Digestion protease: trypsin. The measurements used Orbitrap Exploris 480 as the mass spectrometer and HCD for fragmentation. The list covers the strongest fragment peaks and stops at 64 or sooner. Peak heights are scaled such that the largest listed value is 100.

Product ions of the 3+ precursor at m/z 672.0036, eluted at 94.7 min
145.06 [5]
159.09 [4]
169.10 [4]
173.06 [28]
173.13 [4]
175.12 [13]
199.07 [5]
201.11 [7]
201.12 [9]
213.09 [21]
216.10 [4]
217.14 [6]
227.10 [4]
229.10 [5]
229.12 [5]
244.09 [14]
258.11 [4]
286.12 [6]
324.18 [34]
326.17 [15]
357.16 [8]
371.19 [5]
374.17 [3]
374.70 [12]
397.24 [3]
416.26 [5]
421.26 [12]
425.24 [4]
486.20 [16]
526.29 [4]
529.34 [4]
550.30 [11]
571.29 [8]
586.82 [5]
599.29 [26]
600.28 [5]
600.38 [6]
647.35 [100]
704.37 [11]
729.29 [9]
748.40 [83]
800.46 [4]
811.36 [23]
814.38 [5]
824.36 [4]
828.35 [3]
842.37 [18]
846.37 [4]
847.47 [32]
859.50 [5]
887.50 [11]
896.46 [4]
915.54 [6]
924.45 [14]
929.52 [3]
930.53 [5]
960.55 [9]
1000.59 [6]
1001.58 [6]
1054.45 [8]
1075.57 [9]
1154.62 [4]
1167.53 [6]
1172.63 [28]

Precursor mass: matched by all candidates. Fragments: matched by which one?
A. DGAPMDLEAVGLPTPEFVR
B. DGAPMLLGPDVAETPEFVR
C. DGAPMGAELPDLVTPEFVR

C = DGAPMGAELPDLVTPEFVR.

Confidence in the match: 99%
Assigned peaks: {"145.06": "a2", "169.10": "internal AP", "173.06": "b2", "173.13": "internal VT-CO", "175.12": "y1", "201.11": "internal PM-CO", "201.12": "internal VT", "213.09": "internal PD", "216.10": "a3", "227.10": "internal PE", "229.10": "internal PM", "229.12": "internal DL", "244.09": "b3", "258.11": "internal GAE", "286.12": "internal PMG", "324.18": "y5++", "326.17": "internal LPD", "357.16": "internal GAPM", "371.19": "internal GAEL", "374.17": "internal PEF", "374.70": "y6++", "421.26": "y3", "425.24": "internal PDLV", "486.20": "internal PMGAE", "526.29": "internal PDLVT", "550.30": "y4", "586.82": "y10++", "599.29": "internal PMGAEL", "647.35": "y5", "729.29": "b8", "748.40": "y6", "814.38": "a9", "824.36": "b9-H2O", "842.37": "b9", "847.47": "y7", "960.55": "y8", "1054.45": "b11", "1075.57": "y9", "1154.62": "y10-H2O", "1167.53": "b12", "1172.63": "y10"}
Likely co-fragmented peptide: QSESLDWPALSEAALLQR, charge 3, m/z 672.01; its peaks: y3 416.26, y4 529.34, y5 600.38, y7 800.46, b7 846.37, y8 887.50